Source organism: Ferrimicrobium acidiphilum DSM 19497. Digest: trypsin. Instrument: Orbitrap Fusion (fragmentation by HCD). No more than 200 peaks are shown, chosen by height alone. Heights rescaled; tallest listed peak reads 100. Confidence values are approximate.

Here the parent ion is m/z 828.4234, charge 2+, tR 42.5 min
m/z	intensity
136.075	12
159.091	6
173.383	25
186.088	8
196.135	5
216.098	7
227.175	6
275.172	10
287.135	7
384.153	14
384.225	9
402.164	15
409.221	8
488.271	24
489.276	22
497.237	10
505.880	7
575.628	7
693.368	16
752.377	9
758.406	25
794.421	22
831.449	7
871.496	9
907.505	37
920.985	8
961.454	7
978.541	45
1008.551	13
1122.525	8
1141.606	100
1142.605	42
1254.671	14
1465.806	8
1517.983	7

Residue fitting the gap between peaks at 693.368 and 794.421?
The gap is 101.053, which matches threonine (T), residue mass 101.048.

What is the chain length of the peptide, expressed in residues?
The peptide is 15 residues long.

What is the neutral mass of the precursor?
1654.832 Da, calculated as (m/z − 1.00728) × 2.

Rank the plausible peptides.
* ANDTIYALTQGVFSR	secure

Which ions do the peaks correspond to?
Imm-Y: 136.075
b2: 186.088
internal-TQG: 287.135
b4-H2O: 384.153
b4: 402.164
y3: 409.221
b5-H2O: 497.237
y6: 693.368
y7: 794.421
y8: 907.505
y9: 978.541
y10: 1141.606
y10 isotope: 1142.605

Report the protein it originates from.
L-glutamate gamma-semialdehyde dehydrogenase (rocA2, A0A0D8FUP3), residues 895 to 909.

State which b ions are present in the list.
b2 and b4.

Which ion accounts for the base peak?
m/z 1141.606, ion y10, the last 10 residues (YALTQGVFSR), charge 1+.